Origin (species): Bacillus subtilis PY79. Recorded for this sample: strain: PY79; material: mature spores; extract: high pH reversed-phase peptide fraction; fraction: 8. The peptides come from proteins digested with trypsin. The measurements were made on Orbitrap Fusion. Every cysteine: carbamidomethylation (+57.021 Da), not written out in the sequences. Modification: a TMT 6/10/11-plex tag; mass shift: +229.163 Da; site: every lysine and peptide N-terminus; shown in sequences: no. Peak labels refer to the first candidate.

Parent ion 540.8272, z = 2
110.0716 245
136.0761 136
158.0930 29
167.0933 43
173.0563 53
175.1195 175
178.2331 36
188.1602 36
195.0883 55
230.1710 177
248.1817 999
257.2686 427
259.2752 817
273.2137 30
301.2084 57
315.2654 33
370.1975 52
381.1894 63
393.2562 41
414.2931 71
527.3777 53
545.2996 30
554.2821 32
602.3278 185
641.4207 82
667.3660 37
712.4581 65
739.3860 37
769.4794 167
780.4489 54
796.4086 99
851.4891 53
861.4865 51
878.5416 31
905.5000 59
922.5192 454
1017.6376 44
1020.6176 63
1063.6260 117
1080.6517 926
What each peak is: parent (1080.6517) | H immonium (110.0716) | whole tag (230.1710) | y1 (175.1195) | b6 (769.4794) | b4 (641.4207) | b2 (414.2931) | b5 (712.4581) | b1 (301.2084) | y7 (780.4489) | b3 (527.3777) | y6 (667.3660) | y5 (554.2821) | a1 (273.2137) | y1-17 (158.0930)
Candidate peptides:
- ALINAGHR - high
PTMs: only the fixed ones; Monoisotopic mass: 1079.6403 Da; Precursor error: -0.4 ppm; Intensity explained: 35%; Protein's organism: Bacillus subtilis; Observed mass: 1079.640 Da; Stretches of unproven order: none